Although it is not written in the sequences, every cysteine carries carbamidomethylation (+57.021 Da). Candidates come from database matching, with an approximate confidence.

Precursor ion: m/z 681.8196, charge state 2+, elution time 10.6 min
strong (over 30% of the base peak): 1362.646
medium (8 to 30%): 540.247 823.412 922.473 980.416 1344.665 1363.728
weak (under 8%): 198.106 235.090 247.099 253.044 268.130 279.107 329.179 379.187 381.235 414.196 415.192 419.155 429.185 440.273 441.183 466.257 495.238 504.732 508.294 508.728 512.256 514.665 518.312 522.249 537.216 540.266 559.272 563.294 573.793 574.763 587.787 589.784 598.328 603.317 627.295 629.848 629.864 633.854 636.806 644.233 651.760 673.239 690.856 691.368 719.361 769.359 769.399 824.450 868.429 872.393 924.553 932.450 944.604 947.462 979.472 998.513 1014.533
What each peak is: y4 = 495.238; y8 = 823.412; y9 = 922.473; y11²⁺ = 573.793; b4 = 441.183; b5 = 540.247; b8 = 769.359; b9 = 868.429; y7-NH3 = 719.361; a5 = 512.256; p = 1362.646
Candidate: SESHVSAAVTCSK, probability 90%
Chemical formula: C54H91N17O22S | Calculated monoisotopic mass: 1361.6245 Da | Precursor error: +0.1 ppm | Intensity explained: 49% | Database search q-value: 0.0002

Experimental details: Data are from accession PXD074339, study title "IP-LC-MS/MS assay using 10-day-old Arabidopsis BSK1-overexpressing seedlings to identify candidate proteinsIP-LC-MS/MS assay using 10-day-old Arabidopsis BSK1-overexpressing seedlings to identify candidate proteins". The analysed material came from Arabidopsis thaliana. Proteins were cut into peptides with trypsin. Fragmentation was carried out by CID, with timsTOF Pro as the instrument.